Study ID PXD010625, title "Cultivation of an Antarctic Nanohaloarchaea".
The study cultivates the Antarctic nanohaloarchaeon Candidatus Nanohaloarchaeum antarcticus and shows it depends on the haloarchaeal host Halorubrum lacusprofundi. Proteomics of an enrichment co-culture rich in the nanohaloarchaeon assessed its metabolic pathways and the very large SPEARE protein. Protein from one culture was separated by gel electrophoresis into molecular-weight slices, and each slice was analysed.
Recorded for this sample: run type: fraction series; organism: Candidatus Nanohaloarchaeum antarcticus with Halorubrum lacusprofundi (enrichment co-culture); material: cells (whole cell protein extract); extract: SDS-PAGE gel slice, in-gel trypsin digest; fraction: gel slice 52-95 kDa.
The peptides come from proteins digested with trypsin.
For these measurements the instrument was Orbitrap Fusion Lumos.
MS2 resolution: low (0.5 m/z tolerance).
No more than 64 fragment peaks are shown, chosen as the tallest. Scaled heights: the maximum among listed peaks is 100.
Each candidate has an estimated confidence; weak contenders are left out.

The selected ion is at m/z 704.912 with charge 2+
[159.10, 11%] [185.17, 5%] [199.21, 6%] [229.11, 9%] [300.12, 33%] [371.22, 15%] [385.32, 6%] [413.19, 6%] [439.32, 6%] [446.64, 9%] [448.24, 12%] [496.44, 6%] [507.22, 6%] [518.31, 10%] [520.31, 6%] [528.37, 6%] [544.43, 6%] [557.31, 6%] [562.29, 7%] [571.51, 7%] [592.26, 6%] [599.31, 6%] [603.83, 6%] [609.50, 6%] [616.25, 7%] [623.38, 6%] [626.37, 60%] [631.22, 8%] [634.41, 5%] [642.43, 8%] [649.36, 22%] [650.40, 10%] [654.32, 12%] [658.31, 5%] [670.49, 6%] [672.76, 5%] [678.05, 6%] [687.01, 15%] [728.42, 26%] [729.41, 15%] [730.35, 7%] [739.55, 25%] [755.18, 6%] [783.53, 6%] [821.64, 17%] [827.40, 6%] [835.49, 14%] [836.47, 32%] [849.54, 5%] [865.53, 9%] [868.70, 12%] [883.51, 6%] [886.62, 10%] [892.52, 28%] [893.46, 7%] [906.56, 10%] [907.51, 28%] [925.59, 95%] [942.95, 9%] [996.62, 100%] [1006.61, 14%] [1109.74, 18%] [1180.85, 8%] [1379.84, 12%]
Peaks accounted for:
626.37 y6
739.55 y7
868.70 y8
925.59 y9
996.62 y10
1109.74 y11
1180.85 y12
229.11 b2
300.12 b3
413.19 b4
670.49 b7
783.53 b8
609.50 y6-NH3
907.51 y9-H2O
385.32 a4
642.43 a7
Interpretation: IDALAGELPGLALR
Match confidence: 0.99
Next best: nothing close
Chemical formula: C63H109N17O19 | Matched intensity: 47% | Bond coverage: 7 of 13 | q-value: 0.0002